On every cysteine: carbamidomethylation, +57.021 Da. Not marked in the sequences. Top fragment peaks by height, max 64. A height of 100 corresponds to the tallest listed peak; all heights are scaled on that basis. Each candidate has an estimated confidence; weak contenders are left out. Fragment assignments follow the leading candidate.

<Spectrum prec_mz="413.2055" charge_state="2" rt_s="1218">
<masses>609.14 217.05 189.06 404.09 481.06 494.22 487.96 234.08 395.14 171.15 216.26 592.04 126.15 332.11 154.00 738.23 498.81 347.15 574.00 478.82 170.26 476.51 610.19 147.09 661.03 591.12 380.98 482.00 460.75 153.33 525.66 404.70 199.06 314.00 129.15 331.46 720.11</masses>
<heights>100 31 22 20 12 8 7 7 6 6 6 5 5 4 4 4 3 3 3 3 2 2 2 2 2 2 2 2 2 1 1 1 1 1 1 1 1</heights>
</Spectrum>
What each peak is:
234.08 → y2 +SK
347.15 → y3 +L
494.22 → y4 +F
609.14 → y5 +D
738.23 → y6 +E
217.05 → b2 +SE
332.11 → b3 +D
189.06 → a2
404.09 → prec-H2O²⁺
610.19 → y5 M+1
Call: SEDFLSK [firm]
Chemical formula: C36H56N8O14 | Monoisotopic mass: 824.3916 Da | Precursor mass error: +5.9 ppm | Cleavages seen: 5 of 6 | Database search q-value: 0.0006 | Protein match: Dihydroorotase (pyrC, A0A2T5IL28) | Taxon: Trichococcus patagoniensis

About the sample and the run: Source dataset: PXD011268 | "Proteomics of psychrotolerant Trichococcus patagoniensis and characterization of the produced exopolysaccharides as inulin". The sample was prepared from Trichococcus patagoniensis. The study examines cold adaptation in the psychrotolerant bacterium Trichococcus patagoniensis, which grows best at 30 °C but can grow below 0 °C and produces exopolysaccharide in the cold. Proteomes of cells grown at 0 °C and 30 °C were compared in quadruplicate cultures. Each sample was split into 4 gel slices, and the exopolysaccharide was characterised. Cells lysed by French press; 40 µg protein run briefly on SDS gel, Coomassie stained, reduced and carbamidomethylated, cut into 4 slices, in-gel trypsin digestion; nanoLC–LTQ-Orbitrap XL MS/MS. Digestion: trypsin. These are CID spectra. Low-resolution MS/MS; allow 0.5 m/z on fragment masses.